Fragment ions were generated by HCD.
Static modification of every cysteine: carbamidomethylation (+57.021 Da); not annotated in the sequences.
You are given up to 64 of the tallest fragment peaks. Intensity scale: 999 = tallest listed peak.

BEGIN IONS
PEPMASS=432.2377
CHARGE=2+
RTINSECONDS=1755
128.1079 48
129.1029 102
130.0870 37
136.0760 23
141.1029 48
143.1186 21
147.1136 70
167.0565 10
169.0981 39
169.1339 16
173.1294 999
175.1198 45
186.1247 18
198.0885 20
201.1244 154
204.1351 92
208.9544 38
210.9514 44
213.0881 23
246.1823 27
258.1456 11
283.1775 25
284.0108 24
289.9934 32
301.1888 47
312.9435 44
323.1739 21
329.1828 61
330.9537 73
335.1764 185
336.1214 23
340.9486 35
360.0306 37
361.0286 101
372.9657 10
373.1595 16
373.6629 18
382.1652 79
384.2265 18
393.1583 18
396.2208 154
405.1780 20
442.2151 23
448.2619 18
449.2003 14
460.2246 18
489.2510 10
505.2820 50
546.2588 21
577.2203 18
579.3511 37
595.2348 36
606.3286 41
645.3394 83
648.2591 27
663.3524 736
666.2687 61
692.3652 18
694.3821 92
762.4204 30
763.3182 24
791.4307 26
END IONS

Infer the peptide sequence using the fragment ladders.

The neutral mass calculated from the precursor m/z 432.2377 and charge 2+ is 862.461 Da.

y ions: C-terminus first, starting mass water plus a proton (19.018):
y1 147.1136: +128.0958 = K
y2 204.1351: +57.0215 = G
y3 335.1764: +131.0413 = M
y4 448.2619: +113.0855 = L/I
y5 505.2820: +57.0201 = G
y6 606.3286: +101.0466 = T
y7 663.3524: +57.0238 = G
y8 762.4204: +99.0680 = V
Last y -> MH+ (whole peptide): 101.05 = T

b ions, from the N-terminus, starting at a proton (1.007):
b2 201.1244: +200.1171 = a gap consistent with L/I + S, or T + V
b3 258.1456: +57.0212 = G

Calculated mass 862.458 Da; matched peptide TVGTGIMGK. These steps cannot tell L from I.

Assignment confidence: 99%
Annotated peaks: y1-18 = 129.1029, y1-17 = 130.0870, y1 = 147.1136, a2 = 173.1294, y2-18 = 186.1247, b2 = 201.1244, y2 = 204.1351, b3 = 258.1456, y7-18(2+) = 323.1739, int GTGI = 329.1828, y3 = 335.1764, y4 = 448.2619, y5 = 505.2820, y6 = 606.3286, y7-18 = 645.3394, y7 = 663.3524, y8 = 762.4204